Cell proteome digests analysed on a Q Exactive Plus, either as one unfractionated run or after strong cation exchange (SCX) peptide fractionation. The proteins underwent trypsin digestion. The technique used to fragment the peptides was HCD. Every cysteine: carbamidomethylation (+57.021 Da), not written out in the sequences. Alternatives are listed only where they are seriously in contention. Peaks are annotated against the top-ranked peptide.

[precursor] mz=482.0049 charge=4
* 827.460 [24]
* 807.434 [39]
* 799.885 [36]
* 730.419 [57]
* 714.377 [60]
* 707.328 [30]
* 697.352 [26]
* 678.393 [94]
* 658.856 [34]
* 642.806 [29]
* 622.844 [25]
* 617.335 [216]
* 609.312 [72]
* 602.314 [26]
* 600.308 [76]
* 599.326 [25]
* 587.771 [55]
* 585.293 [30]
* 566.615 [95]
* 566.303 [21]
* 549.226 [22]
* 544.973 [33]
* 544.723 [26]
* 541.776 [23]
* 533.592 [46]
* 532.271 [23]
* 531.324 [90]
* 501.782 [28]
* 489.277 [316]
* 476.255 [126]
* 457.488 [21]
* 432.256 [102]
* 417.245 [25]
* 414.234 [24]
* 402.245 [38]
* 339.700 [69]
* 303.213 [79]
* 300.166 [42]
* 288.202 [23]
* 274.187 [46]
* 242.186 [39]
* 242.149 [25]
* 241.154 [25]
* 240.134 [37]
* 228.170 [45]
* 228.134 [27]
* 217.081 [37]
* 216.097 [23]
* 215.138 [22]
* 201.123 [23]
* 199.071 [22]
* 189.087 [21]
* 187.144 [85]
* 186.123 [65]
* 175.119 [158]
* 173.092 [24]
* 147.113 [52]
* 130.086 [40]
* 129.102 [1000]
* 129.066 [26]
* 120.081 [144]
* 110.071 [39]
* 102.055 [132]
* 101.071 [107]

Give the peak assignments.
[(175.119, "y1 +R"), (303.213, "y2 +K"), (432.256, "y3 +E"), (531.324, "y4 +V"), (678.393, "y5 +F"), (339.700, "y5^2"), (807.434, "y6 +E"), (541.776, "y9^2 +SST"), (585.293, "y10^2 +S"), (642.806, "y11^2 +D"), (707.328, "y12^2 +E"), (799.885, "y14^2 +GK"), (533.592, "y14^3"), (566.615, "y15^3 +V"), (609.312, "y16^3 +K"), (228.170, "b2 +VK"), (414.234, "internal VGKE"), (102.055, "immonium E"), (120.081, "immonium F")]

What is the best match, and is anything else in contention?
VKVGKEDSSSTEFVEKR
Conf.: 99%
Not ruled out: none
Apparently also in the isolation window: LKQQSELQSQVR, 3+, precursor 481.94. Ions: b2 242.186, y2 274.187, y3 402.245, y4 489.277, y5 617.335, b6 714.377, y6 730.419, b7 827.460